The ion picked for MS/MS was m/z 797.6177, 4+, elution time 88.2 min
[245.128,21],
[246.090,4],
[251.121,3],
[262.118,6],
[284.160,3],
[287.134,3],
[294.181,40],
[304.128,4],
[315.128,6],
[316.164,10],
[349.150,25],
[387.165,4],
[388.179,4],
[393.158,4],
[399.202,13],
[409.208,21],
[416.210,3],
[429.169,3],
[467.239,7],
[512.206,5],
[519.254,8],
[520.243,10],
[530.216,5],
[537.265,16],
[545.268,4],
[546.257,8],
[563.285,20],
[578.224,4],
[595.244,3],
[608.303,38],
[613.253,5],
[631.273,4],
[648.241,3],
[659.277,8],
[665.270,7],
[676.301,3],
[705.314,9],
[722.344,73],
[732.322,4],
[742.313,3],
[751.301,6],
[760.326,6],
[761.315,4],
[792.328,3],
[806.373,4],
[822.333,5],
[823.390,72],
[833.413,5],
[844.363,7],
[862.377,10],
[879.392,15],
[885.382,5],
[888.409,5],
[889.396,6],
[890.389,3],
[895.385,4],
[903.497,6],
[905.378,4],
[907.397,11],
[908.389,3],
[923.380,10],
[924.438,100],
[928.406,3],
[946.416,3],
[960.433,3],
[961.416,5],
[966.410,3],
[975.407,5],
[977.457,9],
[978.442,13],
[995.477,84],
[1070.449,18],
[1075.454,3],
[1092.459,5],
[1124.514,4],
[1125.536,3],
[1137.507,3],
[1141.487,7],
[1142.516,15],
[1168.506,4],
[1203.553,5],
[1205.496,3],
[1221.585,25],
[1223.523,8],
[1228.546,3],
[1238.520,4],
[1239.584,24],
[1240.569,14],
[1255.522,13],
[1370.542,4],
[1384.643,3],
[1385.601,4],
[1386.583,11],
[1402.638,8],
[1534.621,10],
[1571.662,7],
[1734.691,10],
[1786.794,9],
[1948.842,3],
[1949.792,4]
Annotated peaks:
245.128  internal PF
246.090  internal MN
262.118  internal NF
284.160  b3-18
287.134  internal TNA
294.181  y2
315.128  internal AQD
316.164  internal PFA
349.150  internal SNF
388.179  internal ATTN
393.158  internal NFM
409.208  y3
416.210  b4
429.169  internal NAQD
519.254  y4-18
520.243  y4-17
537.265  y4
545.268  b5-18
546.257  b5-17
563.285  b5
608.303  y5
676.301  b6-18
705.314  y6-17
722.344  y6
760.326  b14-18^2
806.373  y7-17
823.390  y7
862.377  b8-17
879.392  b8
924.438  y8
966.410  b17-17^2
977.457  y9-18
978.442  y9-17
995.477  y9
1125.536  y10-17
1221.585  y11-18
1239.584  y11
1384.643  y12-18
1402.638  y12
1948.842  b17
Match: TLSNFMNAFTASDHTFYPFATTNAQDFK
Match probability: 90%
Mods: none; Chemical formula: C145H203N35O45S; Monoisotopic mass: 3186.4393 Da; Share of listed intensity explained: 67%; Cleavages seen: 13 of 27; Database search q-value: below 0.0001; Protein's organism: Sordaria macrospora

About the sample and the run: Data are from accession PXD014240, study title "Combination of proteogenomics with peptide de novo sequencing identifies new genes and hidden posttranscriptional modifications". Species of origin: Sordaria macrospora. Experimental condition: strain: R19027 (wild type); genotype: wild type; genome: PRJNA391581; material: mycelium; time: 7 days; medium: BMM liquid medium; method: trypsin digestion, pH 8. Protease for the digest: trypsin.